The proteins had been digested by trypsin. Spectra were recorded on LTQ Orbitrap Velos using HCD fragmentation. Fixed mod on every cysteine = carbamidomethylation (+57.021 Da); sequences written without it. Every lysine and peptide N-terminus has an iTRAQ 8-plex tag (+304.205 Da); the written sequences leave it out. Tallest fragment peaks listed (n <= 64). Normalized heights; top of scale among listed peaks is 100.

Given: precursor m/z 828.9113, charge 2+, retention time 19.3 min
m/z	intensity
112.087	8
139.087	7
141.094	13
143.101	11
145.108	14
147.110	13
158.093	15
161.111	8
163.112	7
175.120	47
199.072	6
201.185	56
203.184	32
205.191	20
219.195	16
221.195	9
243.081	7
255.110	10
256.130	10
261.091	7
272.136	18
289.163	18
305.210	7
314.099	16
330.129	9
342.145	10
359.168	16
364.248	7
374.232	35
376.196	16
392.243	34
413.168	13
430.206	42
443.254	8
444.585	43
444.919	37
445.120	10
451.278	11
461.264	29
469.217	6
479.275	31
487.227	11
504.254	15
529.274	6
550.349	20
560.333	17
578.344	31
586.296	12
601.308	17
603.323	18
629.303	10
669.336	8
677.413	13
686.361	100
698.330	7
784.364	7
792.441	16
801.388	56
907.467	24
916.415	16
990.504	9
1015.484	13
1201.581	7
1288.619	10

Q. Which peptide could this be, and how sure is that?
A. SSVVDDM[+15.9949]VQSNR (confidence 99%)

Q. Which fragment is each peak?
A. 112.087 = imm. R-17, 158.093 = y1-17, 175.120 = y1, 272.136 = y2-17, 289.163 = y2, 305.210 = cleaved tag, 330.129 = internal VDD, 359.168 = y3-17, 364.248 = a1, 376.196 = y3, 392.243 = b1, 451.278 = a2, 461.264 = b2-18, 479.275 = b2, 487.227 = y4-17, 504.254 = y4, 550.349 = a3, 560.333 = b3-18, 578.344 = b3, 586.296 = y5-17, 603.323 = y5, 677.413 = b4, 686.361 = y6-64, 792.441 = b5, 801.388 = y7-64, 907.467 = b6, 916.415 = y8-64, 990.504 = b7-64, 1015.484 = y9-64, 1201.581 = y11-64

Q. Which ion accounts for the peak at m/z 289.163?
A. m/z: 289.163 | Ion: y2 | Description: the last 2 residues (NR), charge 1+

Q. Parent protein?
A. Inositol-3-phosphate synthase 1 (Isyna1, Q6AYK3, Rattus norvegicus), residues 357 to 368.

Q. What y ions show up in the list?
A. y1, y2, y3, y4 and y5.

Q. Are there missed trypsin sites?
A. No missed sites.